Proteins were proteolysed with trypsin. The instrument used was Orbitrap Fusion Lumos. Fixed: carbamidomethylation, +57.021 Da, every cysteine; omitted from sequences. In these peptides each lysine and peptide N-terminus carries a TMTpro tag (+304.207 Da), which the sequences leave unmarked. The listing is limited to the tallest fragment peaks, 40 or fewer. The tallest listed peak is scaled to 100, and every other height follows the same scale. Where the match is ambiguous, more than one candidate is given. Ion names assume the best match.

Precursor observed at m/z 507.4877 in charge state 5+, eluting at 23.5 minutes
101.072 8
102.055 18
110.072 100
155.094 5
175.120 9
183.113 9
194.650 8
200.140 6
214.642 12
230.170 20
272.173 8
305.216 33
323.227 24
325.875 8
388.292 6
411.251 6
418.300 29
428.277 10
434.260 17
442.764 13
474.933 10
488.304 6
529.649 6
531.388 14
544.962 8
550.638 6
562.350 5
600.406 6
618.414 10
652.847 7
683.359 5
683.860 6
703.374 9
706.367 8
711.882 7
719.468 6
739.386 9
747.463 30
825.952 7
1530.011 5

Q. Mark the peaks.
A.
175.120,y1
272.173,y2
428.277,y3
214.642,y3^2+
488.304,y5^2+
325.875,y5^3+
711.882,y10^2+
474.933,y10^3+
550.638,y12^3+
418.300,b1
531.388,b2
618.414,b3
747.463,b4
442.764,b5^2+
411.251,y3-NH3
652.847,y9-NH3^2+
703.374,y10-NH3^2+
600.406,b3-H2O
719.468,a4
101.072,imm(Q)
102.055,imm(E)
110.072,imm(H)
305.216,cleaved tag

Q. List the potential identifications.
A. {"LLSEHQVTSSGDKDRPR": "99%"}